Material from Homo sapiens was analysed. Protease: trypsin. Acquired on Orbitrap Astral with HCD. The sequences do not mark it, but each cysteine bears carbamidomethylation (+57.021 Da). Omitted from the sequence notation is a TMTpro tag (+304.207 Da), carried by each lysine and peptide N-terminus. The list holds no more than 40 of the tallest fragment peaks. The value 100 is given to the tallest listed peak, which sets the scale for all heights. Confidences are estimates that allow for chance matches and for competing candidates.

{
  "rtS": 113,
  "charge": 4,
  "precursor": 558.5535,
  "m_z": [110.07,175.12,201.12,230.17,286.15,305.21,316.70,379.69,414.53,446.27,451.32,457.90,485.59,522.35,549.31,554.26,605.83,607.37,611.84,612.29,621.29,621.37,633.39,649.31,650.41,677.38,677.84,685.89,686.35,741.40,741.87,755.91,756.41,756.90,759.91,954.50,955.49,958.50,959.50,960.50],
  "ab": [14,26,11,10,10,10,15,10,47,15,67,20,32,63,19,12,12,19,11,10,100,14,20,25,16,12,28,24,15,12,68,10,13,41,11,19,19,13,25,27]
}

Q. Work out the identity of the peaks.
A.
m/z 110.07: imm. H
m/z 305.21: whole tag
m/z 414.53: b8^3
m/z 451.32: y1
m/z 522.35: y2
m/z 612.29: b8-18^2
m/z 621.29: b8^2
m/z 633.39: y3-17
m/z 649.31: b3
m/z 650.41: y3
m/z 677.84: b9^2
m/z 741.87: b10^2

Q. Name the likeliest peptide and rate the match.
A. DNDHSRPDIQVQAK
ID confidence: almost certain

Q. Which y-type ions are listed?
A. y1, y2 and y3.

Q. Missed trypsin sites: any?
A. It has none.

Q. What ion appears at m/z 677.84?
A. The signal at m/z 677.84 corresponds to b9^2, namely the first 9 residues (DNDHSRPDI), charge 2+.

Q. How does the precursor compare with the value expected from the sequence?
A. The calculated m/z equals 558.5561; accordingly, the error equals -4.6 ppm.